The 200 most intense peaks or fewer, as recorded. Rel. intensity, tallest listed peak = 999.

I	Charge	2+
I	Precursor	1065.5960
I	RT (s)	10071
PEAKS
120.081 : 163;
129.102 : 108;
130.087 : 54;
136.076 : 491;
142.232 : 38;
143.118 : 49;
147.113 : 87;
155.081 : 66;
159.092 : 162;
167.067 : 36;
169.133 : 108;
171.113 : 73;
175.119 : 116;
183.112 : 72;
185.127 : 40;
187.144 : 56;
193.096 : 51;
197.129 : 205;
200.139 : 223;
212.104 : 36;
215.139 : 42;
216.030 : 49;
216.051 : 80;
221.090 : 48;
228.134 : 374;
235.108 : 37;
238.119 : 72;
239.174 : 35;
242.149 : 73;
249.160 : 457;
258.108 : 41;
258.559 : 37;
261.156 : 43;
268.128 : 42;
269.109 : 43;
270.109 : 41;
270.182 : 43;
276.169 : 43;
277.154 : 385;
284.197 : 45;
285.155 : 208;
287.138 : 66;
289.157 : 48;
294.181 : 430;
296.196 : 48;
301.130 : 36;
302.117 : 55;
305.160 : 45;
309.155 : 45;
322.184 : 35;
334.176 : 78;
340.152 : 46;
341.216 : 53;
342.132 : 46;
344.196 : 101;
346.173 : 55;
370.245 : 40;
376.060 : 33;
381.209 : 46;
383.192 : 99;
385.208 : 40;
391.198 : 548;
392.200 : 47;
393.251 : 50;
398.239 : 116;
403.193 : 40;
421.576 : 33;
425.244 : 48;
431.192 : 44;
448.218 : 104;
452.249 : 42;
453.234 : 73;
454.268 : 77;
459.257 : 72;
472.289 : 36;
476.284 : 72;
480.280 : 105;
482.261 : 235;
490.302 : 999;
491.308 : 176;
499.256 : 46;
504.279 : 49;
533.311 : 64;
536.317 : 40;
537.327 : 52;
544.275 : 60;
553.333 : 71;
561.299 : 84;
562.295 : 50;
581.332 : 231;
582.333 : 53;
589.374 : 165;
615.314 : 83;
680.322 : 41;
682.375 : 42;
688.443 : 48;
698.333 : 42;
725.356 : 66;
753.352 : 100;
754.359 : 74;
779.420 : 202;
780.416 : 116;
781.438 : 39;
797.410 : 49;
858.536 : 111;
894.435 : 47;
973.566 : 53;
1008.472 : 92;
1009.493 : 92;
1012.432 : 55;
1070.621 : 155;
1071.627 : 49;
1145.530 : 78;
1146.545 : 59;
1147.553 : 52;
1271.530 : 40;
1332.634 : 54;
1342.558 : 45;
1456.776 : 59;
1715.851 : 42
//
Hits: {"YINIGIAVDTPN(deam)GLVVPVFK": 0.98}
Molecular formula: C101H160N22O28 | Calculated mass: 2129.1772 Da | Mass error: +0.1 ppm | Intensity explained: 64% | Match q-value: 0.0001 | Protein match: Acetyltransferase component of pyruvate dehydrogenase complex (aceF, B4F0Y7) | Location: 484-503 | Precursor neutral mass: 2129.177 Da
Peak labels: y1 = 147.113, y2 = 294.181, y3 = 393.251, y4 = 490.302, y5 = 589.374, y6 = 688.443, y8 = 858.536, y9 = 973.566, y10 = 1070.621, y14 = 1456.776, b2 = 277.154, b3 = 391.198, b4 = 504.279, b5 = 561.299, y1-H2O = 129.102, y1-NH3 = 130.087, y2-H2O = 276.169, y4-H2O = 472.289, b5-NH3 = 544.275, a2 = 249.160, a4 = 476.284, a5 = 533.311, internal IG-CO = 143.118, internal VP-CO = 169.133, internal IG = 171.113, internal IA = 185.127, internal VP = 197.129, internal IN-CO = 200.139, internal IN = 228.134, internal GIA = 242.149, internal PN(deam)G = 270.109, internal GLV = 270.182, internal IGI = 284.197, internal NIG = 285.155, internal VVP = 296.196, internal INI = 341.216, internal PVF = 344.196, internal PN(deam)GL = 383.192, internal N(deam)GLV = 385.208, internal INIG = 398.239, internal PN(deam)GLV = 482.261, internal PN(deam)GLVV = 581.332, immonium F = 120.081, immonium Y = 136.076, b3 iso1 = 392.200, y4 iso1 = 491.308, internal PN(deam)GLVV iso1 = 582.333, y10 iso1 = 1071.627

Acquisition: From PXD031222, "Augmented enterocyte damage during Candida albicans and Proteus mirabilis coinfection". Species listed for the study: Candida albicans and Proteus mirabilis HI4320. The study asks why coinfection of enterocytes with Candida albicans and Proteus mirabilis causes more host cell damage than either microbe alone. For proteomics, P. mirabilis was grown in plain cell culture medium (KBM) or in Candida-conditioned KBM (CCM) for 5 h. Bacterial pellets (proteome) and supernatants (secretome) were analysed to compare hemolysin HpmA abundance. Experimental condition: strain: HI4320; medium: KBM cell culture medium; treatment: none (unconditioned medium); time: 5 h. Peptides were produced with trypsin as the protease. Measurements were performed with Q Exactive HF as the instrument.